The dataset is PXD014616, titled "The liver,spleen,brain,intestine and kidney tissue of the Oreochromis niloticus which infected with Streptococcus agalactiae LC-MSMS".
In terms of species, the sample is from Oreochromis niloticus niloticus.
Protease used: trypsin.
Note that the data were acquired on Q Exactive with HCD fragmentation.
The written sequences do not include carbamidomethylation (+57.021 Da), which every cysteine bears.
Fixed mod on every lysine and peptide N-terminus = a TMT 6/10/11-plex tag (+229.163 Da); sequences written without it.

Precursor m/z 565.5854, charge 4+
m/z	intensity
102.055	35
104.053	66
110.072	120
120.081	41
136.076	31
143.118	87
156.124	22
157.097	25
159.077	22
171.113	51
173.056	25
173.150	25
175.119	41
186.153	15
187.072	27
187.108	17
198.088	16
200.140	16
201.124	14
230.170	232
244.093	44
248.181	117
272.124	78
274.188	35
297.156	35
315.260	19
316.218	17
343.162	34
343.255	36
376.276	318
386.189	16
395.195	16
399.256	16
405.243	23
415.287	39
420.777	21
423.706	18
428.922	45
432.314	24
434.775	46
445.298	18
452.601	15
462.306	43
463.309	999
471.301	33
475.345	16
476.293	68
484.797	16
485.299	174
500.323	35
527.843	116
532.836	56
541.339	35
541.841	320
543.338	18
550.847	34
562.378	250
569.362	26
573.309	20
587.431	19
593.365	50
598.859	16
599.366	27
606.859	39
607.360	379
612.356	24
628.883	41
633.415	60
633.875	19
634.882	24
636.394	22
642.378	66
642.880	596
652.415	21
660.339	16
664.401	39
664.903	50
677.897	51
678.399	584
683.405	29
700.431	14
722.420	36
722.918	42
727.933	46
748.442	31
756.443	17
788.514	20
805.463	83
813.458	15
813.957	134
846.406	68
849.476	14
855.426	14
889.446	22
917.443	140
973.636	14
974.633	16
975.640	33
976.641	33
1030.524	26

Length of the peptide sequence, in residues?
Residues: 16.

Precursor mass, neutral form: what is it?
2258.312 Da, where the mass equals 4 times (m/z − 1.00728).

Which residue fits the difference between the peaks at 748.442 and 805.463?
Peak-to-peak difference 57.021; matches glycine (G), residue mass 57.021.

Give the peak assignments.
mz,ion
376.276,y1 +K
463.309,y2 +S
562.378,y3 +V
633.415,y4 +A
748.442,y5 +D
805.463,y6 +G
587.431,b1 +K
399.256,b3^2+ +H[Oxidation]G
434.775,b4^2+ +A
485.299,b5^2+ +T
541.841,b6^2+ +I
607.360,b7^2+ +M
405.243,b7^3+
642.880,b8^2+ +A
428.922,b8^3+
678.399,b9^2+ +A
452.601,b9^3+
727.933,b10^2+ +V
756.443,b11^2+ +G
813.957,b12^2+ +D
849.476,b13^2+ +A
445.298,y2-18
476.293,b5-18^2+
532.836,b6-18^2+
633.875,b8-18^2+
143.118,internal AV-28
157.097,internal VG
159.077,internal DA-28
171.113,internal AV
173.056,internal GD
187.072,internal DA
187.108,internal VS
244.093,internal GDA
272.124,internal VGD
343.162,internal AVGD
104.053,immonium M
110.072,immonium H
230.170,whole tag

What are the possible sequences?
KH[Oxidation]GATIMAAVGDAVSK, almost certain